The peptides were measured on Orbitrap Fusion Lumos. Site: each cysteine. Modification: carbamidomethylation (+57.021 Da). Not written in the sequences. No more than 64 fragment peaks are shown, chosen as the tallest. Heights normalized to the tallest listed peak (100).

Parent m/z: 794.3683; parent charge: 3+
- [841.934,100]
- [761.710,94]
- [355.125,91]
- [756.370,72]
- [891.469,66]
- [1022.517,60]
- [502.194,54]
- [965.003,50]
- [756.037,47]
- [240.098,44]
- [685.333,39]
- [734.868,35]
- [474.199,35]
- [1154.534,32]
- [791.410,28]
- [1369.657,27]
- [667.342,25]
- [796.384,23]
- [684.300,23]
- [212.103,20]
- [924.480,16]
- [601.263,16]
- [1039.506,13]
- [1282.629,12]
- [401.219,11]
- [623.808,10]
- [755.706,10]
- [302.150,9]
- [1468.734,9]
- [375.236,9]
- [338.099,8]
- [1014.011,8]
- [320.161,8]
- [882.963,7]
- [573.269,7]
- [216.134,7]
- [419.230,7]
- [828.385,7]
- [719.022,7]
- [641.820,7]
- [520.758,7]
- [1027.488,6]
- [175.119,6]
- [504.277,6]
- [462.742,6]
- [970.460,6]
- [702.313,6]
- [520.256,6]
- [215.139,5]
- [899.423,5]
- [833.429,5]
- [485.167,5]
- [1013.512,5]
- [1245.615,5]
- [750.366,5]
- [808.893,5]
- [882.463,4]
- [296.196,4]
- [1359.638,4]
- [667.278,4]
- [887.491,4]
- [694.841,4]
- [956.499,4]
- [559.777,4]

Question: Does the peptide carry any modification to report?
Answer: Yes, report acetylation on the N-terminus and phosphorylation on S1.

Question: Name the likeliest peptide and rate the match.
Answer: {"[+42.0106]-S[+79.9663]QDFVTLVSKDDKEYEISR": "99%"}

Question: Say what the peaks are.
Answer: y1 = 175.119, int TL = 215.139, int SK = 216.134, b2-H3PO4 = 240.098, b3-H3PO4 = 355.125, y3 = 375.236, y7(2+) = 462.742, b4-H3PO4 = 502.194, y4 = 504.277, y8(2+) = 520.256, y8(2+) 13C = 520.758, b5-H3PO4 = 601.263, y10(2+) = 641.820, y5 = 667.342, y11(2+) = 685.333, b6-H3PO4 = 702.313, y12(2+) = 734.868, precursor-H3PO4(3+) = 761.710, y13(2+) = 791.410, y6 = 796.384, b14-H3PO4(2+) = 808.893, y14-NH3(2+) = 833.429, y14(2+) = 841.934, y15-H2O(2+) = 882.463, y15-NH3(2+) = 882.963, y15(2+) = 891.469, y7 = 924.480, y16(2+) = 965.003, y17-H2O(2+) = 1013.512, y17-NH3(2+) = 1014.011, y17(2+) = 1022.517, y8 = 1039.506, y9 = 1154.534, y10 = 1282.629, b12-H3PO4 = 1359.638, y11 = 1369.657, y12 = 1468.734